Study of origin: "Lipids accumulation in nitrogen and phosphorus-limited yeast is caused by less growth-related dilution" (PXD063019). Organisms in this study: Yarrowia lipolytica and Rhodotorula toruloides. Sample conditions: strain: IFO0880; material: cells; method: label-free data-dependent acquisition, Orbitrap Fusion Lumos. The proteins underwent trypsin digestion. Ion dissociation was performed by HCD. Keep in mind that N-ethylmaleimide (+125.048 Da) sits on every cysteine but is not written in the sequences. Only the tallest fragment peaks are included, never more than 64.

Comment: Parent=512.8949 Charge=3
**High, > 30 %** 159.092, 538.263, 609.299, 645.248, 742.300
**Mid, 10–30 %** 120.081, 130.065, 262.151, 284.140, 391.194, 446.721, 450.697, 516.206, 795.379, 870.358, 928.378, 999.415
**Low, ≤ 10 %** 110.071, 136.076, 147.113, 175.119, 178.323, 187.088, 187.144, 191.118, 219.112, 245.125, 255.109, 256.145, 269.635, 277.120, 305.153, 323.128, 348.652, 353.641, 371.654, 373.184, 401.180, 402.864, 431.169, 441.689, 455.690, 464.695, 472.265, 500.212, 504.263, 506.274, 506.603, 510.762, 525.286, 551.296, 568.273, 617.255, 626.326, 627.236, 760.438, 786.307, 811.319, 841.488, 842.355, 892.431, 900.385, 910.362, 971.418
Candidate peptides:
1. DREDEPWAFESR (99%)
Mods: none; Molecular formula: C66H93N19O24; Calculated mass: 1535.6641 Da; Precursor mass error: -0.8 ppm; Share of listed intensity explained: 83%; Cleavages seen: 9 of 11; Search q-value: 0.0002; Order not shown by the fragments: D1-E3
Peak assignments:
  609.299 y5
  645.248 b5
  538.263 y4
  742.300 b6
  159.092 W immonium
  795.379 y6
  262.151 y2
  391.194 y3
  928.378 b7
  516.206 b4
  284.140 PW internal
  120.081 F immonium
  999.415 b8
  446.721 y7++
  371.654 b6++
  500.212 b8++
  464.695 b7++
  617.255 a5
  269.635 y4++
  900.385 a7
  627.236 b5-H2O
  256.145 PW-CO internal
  191.118 AF-CO internal
  175.119 y1
  892.431 y7
  971.418 a8
  245.125 y2-NH3
  323.128 b5++
  401.180 b3
  219.112 AF internal
  373.184 a3
  305.153 y5++
  910.362 b7-H2O
  455.690 b7-H2O++
  277.120 FE internal
  255.109 b2-NH3